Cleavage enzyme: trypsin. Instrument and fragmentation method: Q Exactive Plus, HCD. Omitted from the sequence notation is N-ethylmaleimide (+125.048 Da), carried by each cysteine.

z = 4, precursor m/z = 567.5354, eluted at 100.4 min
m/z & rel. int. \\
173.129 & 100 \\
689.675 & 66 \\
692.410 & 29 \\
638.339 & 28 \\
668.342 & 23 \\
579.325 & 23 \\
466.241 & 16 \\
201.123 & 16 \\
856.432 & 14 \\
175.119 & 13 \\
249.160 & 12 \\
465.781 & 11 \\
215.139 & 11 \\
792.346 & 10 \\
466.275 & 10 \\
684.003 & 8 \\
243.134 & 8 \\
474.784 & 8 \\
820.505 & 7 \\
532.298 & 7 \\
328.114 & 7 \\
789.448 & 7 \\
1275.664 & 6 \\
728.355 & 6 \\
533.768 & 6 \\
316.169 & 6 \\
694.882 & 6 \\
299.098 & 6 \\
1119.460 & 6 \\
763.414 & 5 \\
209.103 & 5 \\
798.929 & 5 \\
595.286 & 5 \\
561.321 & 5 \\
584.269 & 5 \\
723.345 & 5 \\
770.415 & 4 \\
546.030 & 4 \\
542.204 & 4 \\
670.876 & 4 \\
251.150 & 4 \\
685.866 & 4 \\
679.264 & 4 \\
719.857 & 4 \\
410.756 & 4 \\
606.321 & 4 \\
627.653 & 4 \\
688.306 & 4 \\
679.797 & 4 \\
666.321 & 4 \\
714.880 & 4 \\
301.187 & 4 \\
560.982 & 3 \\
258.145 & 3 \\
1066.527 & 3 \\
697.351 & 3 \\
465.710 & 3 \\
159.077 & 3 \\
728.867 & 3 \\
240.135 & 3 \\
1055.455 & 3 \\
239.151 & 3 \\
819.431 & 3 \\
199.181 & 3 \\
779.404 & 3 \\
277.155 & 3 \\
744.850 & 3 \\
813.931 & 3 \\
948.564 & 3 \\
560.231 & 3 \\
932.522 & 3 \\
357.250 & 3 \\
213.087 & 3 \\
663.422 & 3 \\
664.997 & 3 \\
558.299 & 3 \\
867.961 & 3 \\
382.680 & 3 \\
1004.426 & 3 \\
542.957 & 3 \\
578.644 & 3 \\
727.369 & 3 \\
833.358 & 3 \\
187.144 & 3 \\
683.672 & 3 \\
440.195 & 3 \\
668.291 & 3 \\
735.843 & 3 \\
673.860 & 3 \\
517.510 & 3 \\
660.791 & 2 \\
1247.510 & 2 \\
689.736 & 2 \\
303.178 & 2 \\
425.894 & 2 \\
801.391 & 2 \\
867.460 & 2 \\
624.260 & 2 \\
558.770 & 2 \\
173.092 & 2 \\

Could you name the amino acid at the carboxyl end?
Arginine, symbol R.

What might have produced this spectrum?
SLGEM[Oxidation]HAHLPDDQKLLYQR
How sure: very strong
Next best: none found

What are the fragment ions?
175.119 y1+, 303.178 y2+, 466.241 y3+, 579.325 y4+, 692.410 y5+, 820.505 y6+, 410.756 y6++, 948.564 y7+, 474.784 y7++, 532.298 y8++, 1275.664 y10+, 638.339 y10++, 425.894 y10+++, 694.882 y11++, 763.414 y12++, 798.929 y13++, 867.460 y14++, 578.644 y14+++, 627.653 y15+++, 689.675 y17+++, 517.510 y17++++, 727.369 y18+++, 201.123 b2+, 258.145 b3+, 440.195 b8++, 466.275 y7-NH3++, 240.135 b3-H2O+, 173.129 a2+, 209.103 HA internal, 213.087 PD internal, 249.160 LY-CO internal, 251.150 HL internal, 277.155 LY internal, 328.114 PDD internal, 584.269 PDDQK internal, 697.351 PDDQKL internal, 867.961 y14++ isotope